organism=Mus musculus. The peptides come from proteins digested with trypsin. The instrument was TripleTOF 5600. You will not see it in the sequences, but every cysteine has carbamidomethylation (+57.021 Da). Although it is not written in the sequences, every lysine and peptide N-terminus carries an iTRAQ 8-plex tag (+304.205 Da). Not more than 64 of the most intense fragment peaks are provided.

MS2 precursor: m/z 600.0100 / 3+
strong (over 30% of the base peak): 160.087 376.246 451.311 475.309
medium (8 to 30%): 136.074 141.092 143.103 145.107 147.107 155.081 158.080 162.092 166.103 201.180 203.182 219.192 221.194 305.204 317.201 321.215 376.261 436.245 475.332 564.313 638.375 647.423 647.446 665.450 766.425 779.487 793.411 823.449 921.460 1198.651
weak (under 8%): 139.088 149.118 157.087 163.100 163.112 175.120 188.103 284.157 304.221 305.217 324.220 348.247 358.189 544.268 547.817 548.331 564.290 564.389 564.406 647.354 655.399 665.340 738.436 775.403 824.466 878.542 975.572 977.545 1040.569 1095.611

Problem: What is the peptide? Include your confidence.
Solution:
1. AVYQGPGSSPVK (prob. 0.99)

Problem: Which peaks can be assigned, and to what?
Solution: 136.07: immonium Y; 284.16: int SPV; 324.22: y3^2+; 348.25: a1; 376.25: b1; 451.31: y1; 475.31: b2; 638.38: b3; 647.45: y3; 738.44: a4; 766.43: b4; 823.45: b5; 878.54: y6; 975.57: y7; 977.55: b7

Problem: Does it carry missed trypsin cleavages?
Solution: None were missed.

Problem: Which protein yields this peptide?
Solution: Catechol O-methyltransferase (Comt, O88587), residues 253 to 264.

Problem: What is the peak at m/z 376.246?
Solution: Ion b1 is the peak at m/z 376.246: the first residue (A), charge 1+.